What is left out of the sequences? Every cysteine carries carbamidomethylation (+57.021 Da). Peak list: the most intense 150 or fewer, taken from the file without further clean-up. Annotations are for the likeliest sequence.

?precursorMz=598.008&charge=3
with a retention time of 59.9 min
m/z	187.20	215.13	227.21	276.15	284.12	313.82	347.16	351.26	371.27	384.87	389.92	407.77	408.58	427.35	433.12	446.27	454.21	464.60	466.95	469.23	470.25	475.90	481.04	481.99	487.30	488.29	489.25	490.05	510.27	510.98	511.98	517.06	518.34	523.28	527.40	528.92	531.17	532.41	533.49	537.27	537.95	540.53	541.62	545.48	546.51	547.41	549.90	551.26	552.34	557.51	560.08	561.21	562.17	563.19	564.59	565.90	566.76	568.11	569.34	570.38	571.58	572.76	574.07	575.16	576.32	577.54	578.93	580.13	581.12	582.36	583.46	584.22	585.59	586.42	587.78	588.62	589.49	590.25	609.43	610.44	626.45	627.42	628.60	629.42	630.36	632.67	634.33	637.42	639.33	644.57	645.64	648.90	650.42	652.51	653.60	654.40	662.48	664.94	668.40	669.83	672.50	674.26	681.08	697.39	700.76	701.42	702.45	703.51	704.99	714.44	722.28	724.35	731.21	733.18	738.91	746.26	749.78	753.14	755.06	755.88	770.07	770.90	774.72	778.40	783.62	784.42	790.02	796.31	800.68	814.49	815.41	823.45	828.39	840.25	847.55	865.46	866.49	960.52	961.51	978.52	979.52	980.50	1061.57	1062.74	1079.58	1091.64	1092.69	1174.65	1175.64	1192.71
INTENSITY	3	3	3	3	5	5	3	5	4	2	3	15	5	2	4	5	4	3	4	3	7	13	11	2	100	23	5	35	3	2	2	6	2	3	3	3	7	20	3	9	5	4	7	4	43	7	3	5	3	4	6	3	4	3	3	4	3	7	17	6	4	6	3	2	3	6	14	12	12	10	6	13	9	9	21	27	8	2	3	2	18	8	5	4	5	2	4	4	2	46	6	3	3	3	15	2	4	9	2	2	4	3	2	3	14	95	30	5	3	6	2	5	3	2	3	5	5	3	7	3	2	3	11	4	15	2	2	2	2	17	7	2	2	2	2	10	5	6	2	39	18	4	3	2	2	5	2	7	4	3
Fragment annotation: 227.21 (b2), 276.15 (y2), 407.77 (y7++), 427.35 (b4), 481.04 (b9-H2O++), 487.30 (y4), 488.29 (y4 isotope), 490.05 (b9++), 537.27 (b10-H2O++), 546.51 (b10++), 587.78 (b11-H2O++), 644.57 (b12-H2O++), 653.60 (b12++), 701.42 (y6), 702.45 (y6 isotope), 778.40 (b7), 783.62 (y14++), 814.49 (y7), 815.41 (y7 isotope), 865.46 (b8), 866.49 (b8 isotope), 978.52 (b9), 979.52 (b9 isotope), 1091.64 (b10), 1092.69 (b10 isotope), 1192.71 (b11)
Peptide call: LLAEHVDSLITIPNEK [0.99]
Modifications: none; Matched intensity: 48%; Cleavages seen: 9 of 15; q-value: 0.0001; Neutral mass: 1791.002 Da

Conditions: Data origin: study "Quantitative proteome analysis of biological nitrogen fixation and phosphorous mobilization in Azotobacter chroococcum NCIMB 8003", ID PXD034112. Sample conditions: organism: Azotobacter chroococcum; strain: NCIMB 8003; material: cells. The proteins underwent trypsin digestion. MS/MS on Orbitrap Fusion, fragmentation by CID. Fragment m/z values are accurate only to about 0.5.